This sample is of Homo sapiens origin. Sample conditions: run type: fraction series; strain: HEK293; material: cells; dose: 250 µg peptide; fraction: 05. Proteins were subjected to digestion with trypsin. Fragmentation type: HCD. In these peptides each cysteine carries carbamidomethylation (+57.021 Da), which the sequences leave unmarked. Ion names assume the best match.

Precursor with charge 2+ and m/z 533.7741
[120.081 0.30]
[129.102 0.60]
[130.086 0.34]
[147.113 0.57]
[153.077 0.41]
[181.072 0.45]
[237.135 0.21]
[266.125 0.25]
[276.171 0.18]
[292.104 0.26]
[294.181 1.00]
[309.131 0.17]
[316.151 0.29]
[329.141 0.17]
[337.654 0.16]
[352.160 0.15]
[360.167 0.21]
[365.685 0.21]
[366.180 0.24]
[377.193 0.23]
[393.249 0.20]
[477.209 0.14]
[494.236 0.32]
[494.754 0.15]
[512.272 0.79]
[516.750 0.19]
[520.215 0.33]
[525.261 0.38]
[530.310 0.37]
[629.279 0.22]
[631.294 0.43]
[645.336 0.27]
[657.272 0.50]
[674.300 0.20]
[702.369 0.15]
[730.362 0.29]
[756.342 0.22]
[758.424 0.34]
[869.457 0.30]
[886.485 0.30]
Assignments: 120.081 imm F, 129.102 y1-H2O+, 130.086 y1-NH3+, 147.113 y1+, 153.077 a1+, 181.072 b1+, 237.135 int(HV), 276.171 y2-H2O+, 292.104 b2-NH3+, 294.181 y2+, 309.131 b2+, 329.141 b5-NH3++, 337.654 b5++, 352.160 int(DHV), 366.180 int(LDH), 393.249 y3+, 494.236 int(QLDH), 520.215 b4-NH3+, 525.261 precursor-NH3++, 530.310 y4+, 645.336 y5+, 657.272 b5-NH3+, 674.300 b5+, 756.342 b6-NH3+, 758.424 y6+, 869.457 y7-NH3+, 886.485 y7+
Leading candidate: [+43.0058]-HQLDHVFK 99%
Molecular formula: C48H71N15O13
Calculated mass: 1065.5356 Da
Precursor mass error: -1.8 ppm
Backbone bonds with an ion: 7 of 7
From protein: Clustered mitochondria protein homolog (CLUH, O75153)
Residues the ladder does not order: none